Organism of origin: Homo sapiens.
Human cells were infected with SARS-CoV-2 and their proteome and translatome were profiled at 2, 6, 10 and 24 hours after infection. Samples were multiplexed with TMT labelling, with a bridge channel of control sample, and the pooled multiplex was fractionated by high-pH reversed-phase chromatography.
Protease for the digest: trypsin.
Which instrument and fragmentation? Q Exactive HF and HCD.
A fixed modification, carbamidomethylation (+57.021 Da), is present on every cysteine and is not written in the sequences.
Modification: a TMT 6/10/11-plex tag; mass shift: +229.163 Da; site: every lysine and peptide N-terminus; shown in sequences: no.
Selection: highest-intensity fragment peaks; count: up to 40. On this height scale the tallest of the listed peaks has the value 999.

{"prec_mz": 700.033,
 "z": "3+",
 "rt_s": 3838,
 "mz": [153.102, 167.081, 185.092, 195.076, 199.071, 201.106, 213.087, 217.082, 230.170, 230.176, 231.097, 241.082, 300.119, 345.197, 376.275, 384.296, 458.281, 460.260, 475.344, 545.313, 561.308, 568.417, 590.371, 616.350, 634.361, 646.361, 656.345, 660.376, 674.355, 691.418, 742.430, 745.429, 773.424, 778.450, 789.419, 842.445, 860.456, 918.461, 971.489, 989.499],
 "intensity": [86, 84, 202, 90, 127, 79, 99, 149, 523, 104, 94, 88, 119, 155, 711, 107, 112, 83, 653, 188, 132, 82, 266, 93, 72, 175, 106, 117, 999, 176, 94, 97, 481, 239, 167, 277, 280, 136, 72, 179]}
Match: DLSEVSETTESTDVK, probability 99%
Mods: only the fixed ones
Chemical formula: C82[13C]8H150N18[15N]2O36
Monoisotopic mass: 2097.0731 Da
Bond coverage: 12 of 14
Protein match: N-alpha-acetyltransferase 10 (NAA10, P41227)
Residues: 211-225
Marked peaks:
internal SE-H2O: 199.071
internal ET-H2O: 213.087
internal SE: 217.082
tag ion: 230.170
internal ET: 231.097
b1: 345.197
y1: 376.275
b2: 458.281
y2: 475.344
b3: 545.313
y3: 590.371
a4: 646.361
b4-H2O: 656.345
b4: 674.355
y4: 691.418
a5: 745.429
b5: 773.424
y5: 778.450
b6-H2O: 842.445
b6: 860.456
b7-H2O: 971.489
b7: 989.499
Probable co-eluting peptide: TETVEEPMEEEEAAKEEK (4+, m/z 699.61): b2 460.260, b3 561.308, y3 634.361, b4 660.376, b5 789.419, b6 918.461